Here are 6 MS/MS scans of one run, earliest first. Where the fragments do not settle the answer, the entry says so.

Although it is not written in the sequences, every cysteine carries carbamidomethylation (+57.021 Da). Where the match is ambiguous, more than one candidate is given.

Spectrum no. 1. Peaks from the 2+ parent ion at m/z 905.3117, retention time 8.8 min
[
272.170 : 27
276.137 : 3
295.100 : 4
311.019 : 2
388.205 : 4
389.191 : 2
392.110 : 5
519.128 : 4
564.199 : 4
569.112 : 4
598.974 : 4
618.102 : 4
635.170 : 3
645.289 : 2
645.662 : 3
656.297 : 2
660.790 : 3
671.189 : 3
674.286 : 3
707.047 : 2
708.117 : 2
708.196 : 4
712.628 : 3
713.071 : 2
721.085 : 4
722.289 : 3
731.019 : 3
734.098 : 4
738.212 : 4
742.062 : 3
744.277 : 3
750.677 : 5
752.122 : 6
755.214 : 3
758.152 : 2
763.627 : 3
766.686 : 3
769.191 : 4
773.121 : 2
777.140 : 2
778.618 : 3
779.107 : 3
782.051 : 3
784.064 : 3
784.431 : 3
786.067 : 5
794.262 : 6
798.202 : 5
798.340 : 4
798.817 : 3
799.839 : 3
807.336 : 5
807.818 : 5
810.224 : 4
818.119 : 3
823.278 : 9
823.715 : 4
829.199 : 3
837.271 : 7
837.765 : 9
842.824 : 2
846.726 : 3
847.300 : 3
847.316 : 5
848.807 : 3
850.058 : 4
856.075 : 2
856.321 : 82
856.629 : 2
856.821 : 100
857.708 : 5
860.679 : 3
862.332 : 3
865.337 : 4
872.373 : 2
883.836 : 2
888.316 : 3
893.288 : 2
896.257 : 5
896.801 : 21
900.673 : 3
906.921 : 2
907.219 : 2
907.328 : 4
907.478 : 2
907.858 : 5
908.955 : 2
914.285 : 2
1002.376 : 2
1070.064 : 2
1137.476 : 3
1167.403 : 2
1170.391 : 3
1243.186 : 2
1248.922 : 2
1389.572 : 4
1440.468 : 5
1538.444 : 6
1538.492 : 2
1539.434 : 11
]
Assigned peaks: y2 at 272.170 | y5 at 645.289 | b12 at 1538.444 | y9-NH3 at 1167.403 | y12-H3PO4^2 at 744.277 | b6-H3PO4 at 656.297 | b7-H3PO4 at 823.278 | b12-H3PO4 at 1440.468 | p-H3PO4^2 at 856.321 | p-NH3^2 at 896.801 | p-H3PO4^2+i at 856.821
Proposed peptides:
1) HSS(ph)PHQS(ph)EDEEDPR, 85%
2) HS(ph)SPHQS(ph)EDEEDPR, 5%

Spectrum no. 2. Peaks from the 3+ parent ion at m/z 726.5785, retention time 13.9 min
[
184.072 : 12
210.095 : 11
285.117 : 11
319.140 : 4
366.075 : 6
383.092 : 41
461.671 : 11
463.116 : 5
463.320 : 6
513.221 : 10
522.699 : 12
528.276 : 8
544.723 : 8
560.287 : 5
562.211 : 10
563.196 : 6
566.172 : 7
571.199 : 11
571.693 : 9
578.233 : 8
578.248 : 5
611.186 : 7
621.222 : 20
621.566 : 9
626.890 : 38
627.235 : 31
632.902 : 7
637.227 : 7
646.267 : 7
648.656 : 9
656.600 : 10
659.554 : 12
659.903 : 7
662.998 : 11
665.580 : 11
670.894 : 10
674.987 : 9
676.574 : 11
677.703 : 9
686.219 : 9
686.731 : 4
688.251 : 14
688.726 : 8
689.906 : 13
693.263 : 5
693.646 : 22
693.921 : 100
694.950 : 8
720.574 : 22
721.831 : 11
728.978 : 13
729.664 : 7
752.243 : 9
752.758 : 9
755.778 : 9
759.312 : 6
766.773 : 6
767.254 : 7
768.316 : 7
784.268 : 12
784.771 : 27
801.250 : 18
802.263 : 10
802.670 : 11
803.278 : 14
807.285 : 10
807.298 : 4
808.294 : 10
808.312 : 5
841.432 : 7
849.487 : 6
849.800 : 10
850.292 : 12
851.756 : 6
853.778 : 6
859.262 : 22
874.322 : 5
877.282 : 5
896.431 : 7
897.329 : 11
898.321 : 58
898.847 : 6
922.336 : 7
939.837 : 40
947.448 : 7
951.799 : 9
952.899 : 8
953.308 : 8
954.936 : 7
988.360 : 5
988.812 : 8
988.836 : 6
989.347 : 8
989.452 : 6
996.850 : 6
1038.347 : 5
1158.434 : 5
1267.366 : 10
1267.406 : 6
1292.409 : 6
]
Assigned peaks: y7 at 807.298 | y8 at 922.336 | y8^2 at 461.671 | y11 at 1267.406 | y13^2 at 755.778 | y14^2 at 784.268 | y15^2 at 849.800 | y16^2 at 898.321 | y17^3 at 632.902 | b3 at 383.092 | b5 at 611.186 | b10^2 at 571.199 | b12^2 at 686.219 | b14^2 at 801.250 | b17^2 at 951.799 | y17-H2O^2 at 939.837 | y18-H2O^2 at 996.850 | b2-H3PO4 at 184.072 | b3-H3PO4 at 285.117 | b3-NH3 at 366.075 | b4-NH3 at 463.116 | b5-H3PO4 at 513.221 | b11-H3PO4 at 1158.434 | b12-H3PO4^2 at 637.227 | b12-NH3^2 at 677.703 | p-H3PO4^3 at 693.921 | p-H2O^3 at 720.574
Proposed peptides:
1) S(ph)NTPMGDKDDDDDDDADEK, 70%
2) SNT(ph)PMGDKDDDDDDDADEK, 25%

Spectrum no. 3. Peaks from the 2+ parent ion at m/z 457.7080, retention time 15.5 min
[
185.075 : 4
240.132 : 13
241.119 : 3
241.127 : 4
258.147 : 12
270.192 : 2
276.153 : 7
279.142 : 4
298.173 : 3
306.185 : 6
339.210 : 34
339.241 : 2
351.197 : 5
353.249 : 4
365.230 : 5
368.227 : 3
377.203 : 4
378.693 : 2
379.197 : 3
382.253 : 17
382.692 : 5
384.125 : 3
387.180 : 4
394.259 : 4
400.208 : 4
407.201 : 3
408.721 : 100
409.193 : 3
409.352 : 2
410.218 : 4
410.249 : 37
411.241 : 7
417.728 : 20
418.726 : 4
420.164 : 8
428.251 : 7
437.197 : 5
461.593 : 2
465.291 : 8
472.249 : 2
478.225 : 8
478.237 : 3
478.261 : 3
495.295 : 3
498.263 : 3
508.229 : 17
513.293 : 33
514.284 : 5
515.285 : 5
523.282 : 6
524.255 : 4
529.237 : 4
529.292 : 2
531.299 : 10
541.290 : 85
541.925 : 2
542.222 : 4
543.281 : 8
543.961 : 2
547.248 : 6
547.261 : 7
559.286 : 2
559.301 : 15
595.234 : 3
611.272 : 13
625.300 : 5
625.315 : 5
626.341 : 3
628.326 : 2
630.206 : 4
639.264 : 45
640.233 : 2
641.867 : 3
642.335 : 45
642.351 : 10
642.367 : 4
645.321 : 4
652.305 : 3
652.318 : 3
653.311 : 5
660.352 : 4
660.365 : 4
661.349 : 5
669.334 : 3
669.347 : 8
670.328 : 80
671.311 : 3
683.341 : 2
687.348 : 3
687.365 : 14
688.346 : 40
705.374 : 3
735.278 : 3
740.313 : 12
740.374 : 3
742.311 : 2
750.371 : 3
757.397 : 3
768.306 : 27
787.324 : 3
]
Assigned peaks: y2 at 276.153 | y3 at 407.201 | y4 at 478.237 | b2 at 270.192 | b3 at 437.197 | b4 at 508.229 | b5 at 639.264 | b6 at 768.306 | y2-H2O at 258.147 | y5-H3PO4 at 547.248 | y6-H2O at 740.313 | b3-H3PO4 at 339.210 | b3-NH3 at 420.164 | b4-H3PO4 at 410.249 | b5-H3PO4 at 541.290 | b6-H3PO4 at 670.328 | a3 at 409.193 | a5 at 611.272 | p-H3PO4^2 at 408.721
Proposed peptides:
1) RLS(ph)AMEK, 90%

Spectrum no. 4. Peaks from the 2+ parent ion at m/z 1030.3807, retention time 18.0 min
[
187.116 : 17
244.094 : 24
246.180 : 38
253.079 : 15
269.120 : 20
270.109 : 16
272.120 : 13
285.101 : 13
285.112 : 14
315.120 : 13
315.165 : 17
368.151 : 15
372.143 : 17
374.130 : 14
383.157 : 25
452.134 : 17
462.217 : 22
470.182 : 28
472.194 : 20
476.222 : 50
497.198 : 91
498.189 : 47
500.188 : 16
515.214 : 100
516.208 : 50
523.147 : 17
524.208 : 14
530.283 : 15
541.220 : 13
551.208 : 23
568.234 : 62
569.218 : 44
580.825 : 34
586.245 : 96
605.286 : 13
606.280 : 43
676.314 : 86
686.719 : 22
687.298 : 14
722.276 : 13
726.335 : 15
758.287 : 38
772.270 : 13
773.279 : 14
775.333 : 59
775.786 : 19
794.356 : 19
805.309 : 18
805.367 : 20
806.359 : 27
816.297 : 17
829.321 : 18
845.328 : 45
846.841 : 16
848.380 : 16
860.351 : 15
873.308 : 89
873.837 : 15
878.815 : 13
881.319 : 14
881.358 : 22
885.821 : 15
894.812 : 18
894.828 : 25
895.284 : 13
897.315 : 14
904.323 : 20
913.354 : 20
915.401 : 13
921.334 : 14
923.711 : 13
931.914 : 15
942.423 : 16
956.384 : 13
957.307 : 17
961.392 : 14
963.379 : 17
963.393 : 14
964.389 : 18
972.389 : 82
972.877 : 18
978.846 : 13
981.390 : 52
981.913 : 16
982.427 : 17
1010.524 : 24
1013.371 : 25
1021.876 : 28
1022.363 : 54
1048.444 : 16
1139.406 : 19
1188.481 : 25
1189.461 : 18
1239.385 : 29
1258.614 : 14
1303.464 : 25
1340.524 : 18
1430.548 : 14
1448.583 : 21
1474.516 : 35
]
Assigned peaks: y2 at 246.180 | y5 at 605.286 | y6 at 676.314 | y7 at 805.367 | y9 at 1048.444 | y13 at 1474.516 | y14^2 at 773.279 | y16^2 at 894.828 | b3 at 272.120 | b5 at 515.214 | b6 at 586.245 | b8 at 758.287 | b9 at 845.328 | y9-NH3^2 at 516.208 | y16-H2O^2 at 885.821 | y17-H3PO4^2 at 881.358 | y17-H2O^2 at 921.334 | b4-H2O at 368.151 | b5-H2O at 497.198 | b5-NH3 at 498.189 | b6-H2O at 568.234 | b6-NH3 at 569.218 | p-H3PO4^2 at 981.390 | p-NH3^2 at 1021.876 | AGD internal at 244.094
Proposed peptides:
1) EAANEAGDSS(ph)QDEAEDDVK, 95%
2) EAANEAGDS(ph)SQDEAEDDVK, 5%

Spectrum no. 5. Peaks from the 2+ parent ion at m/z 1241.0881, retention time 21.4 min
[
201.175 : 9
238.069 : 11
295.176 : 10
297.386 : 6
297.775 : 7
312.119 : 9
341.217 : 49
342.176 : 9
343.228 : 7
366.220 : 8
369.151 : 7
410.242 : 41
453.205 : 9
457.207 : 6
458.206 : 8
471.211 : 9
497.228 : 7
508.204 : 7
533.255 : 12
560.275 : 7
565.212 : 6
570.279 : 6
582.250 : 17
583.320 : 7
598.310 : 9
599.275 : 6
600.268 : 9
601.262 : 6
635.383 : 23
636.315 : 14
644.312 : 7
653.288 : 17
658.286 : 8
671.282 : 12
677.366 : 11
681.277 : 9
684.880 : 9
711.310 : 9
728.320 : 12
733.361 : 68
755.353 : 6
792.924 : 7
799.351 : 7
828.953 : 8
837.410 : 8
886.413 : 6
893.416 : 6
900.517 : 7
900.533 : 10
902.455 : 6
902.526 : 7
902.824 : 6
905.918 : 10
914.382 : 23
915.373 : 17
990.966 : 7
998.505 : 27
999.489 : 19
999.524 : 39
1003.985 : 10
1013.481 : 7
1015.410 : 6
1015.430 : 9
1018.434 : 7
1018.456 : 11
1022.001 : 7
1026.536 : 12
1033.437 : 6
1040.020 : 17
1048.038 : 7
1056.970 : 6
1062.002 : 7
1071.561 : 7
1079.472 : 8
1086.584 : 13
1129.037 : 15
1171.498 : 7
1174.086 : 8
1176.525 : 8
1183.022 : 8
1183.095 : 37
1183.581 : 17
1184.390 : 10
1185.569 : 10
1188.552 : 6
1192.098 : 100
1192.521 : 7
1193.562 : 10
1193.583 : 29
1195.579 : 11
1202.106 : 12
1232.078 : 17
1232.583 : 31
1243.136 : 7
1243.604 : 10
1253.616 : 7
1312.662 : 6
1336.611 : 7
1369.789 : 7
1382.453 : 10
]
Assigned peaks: y3 at 341.217 | y5 at 636.315 | y6 at 733.361 | y9 at 998.505 | y12 at 1312.662 | b8 at 728.320 | b9 at 799.351 | b10 at 914.382 | b11 at 1015.430 | y4-H3PO4 at 410.242 | y6-H3PO4 at 635.383 | y9-H3PO4 at 900.533 | y11-H3PO4 at 1086.584 | y14-H3PO4^2 at 684.880 | y16-H3PO4^2 at 792.924 | b5-H2O at 453.205 | b6-H2O at 582.250 | b7-H2O at 653.288 | b15-H2O at 1336.611 | p-H3PO4^2 at 1192.098 | p-H2O^2 at 1232.078 | AAAQ internal at 342.176 | p-H2O^2+i at 1232.583
Proposed peptides:
1) EAAAQEAGADTPGKGEPPAPKS(ph)PPK, 99%

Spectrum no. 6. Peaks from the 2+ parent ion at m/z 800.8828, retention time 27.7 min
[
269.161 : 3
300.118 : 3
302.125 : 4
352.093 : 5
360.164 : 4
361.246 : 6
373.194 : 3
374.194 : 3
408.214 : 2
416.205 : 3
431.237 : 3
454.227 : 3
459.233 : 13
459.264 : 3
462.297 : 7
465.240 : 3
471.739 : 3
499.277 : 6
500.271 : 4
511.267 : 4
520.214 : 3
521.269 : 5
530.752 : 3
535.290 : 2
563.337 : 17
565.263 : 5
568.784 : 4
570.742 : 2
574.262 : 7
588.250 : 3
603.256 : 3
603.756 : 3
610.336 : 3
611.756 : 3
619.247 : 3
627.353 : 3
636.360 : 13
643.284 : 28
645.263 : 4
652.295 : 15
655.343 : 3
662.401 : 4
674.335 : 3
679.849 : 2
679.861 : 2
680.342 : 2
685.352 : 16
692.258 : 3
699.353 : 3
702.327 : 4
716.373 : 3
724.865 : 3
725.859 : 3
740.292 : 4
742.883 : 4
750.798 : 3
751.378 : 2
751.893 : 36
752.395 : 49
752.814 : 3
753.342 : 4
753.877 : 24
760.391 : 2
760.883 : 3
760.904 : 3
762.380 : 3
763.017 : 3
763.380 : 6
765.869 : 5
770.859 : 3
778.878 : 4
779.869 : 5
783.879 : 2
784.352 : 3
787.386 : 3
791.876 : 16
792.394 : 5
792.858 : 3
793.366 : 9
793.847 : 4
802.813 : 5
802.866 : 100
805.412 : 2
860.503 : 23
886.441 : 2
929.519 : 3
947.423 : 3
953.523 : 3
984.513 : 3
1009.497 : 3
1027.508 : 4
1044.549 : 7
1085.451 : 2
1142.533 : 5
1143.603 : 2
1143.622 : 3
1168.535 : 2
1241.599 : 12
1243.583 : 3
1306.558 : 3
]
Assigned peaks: y3 at 361.246 | y4 at 462.297 | y5 at 563.337 | y6 at 662.401 | y8 at 860.503 | y9 at 1027.508 | y10 at 1142.533 | y11 at 1241.599 | y12^2 at 685.352 | b3 at 360.164 | b4 at 459.233 | b5 at 574.262 | y9-H3PO4 at 929.519 | y9-H2O at 1009.497 | y10-H3PO4 at 1044.549 | y11-H3PO4 at 1143.622 | y12-H3PO4^2 at 636.360 | y13-H3PO4^2 at 716.373 | b6-H3PO4 at 643.284 | b11-H2O^2 at 611.756 | b12-H3PO4 at 1243.583 | p-H3PO4^2 at 751.893 | p-H2O^2 at 791.876 | PTVTT internal at 500.271 | p-H3PO4^2+i at 752.395
Proposed peptides:
1) ACKVDS(ph)PTVTTTLK, 99%

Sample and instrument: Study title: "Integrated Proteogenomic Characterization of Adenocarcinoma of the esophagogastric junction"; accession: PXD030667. Sample origin: Homo sapiens. Cleavage enzyme: trypsin. Spectra from autoflex.